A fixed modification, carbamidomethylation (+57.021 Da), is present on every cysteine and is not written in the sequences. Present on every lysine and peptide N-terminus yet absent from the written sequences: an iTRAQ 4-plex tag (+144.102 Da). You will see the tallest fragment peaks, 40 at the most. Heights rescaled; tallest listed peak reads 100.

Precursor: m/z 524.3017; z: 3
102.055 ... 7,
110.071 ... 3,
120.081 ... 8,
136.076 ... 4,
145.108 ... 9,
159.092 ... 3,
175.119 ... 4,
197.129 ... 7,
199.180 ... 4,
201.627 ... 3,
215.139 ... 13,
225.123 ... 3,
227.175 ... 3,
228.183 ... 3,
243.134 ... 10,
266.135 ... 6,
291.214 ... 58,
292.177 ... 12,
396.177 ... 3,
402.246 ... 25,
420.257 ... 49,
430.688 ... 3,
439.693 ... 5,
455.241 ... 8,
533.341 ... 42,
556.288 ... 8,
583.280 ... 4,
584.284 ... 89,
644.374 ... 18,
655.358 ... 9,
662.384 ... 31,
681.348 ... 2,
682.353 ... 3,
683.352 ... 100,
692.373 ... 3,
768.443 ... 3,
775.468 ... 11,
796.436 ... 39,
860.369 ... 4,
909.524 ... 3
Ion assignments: 291.214 y1, 420.257 y2, 533.341 y3, 662.384 y4, 775.468 y5, 292.177 b1, 455.241 b2, 584.284 b3, 683.352 b4, 796.436 b5, 909.524 b6, 402.246 y2-H2O, 201.627 y2-H2O²⁺, 644.374 y4-H2O, 556.288 a3, 655.358 a4, 768.443 a5, 199.180 int. LL-CO, 215.139 int. LE-CO, 225.123 int. LE-H2O, 227.175 int. LL, 243.134 int. LE, 102.055 imm(E), 120.081 imm(F), 136.076 imm(Y), 145.108 whole tag
Candidate: FYEVLLELEK (confident, 99%)
Theoretical neutral mass: 1569.8898 Da
Backbone bonds with an ion: 9 of 9
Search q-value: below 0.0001

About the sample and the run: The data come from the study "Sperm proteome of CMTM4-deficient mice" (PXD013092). Source species: Mus musculus. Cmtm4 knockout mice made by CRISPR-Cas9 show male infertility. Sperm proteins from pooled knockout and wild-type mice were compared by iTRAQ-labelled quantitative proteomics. Recorded for this sample: material: sperm; itraq mix: Cmtm4 knockout and wild type. The protease used was trypsin. Measurements were performed with Q Exactive as the instrument.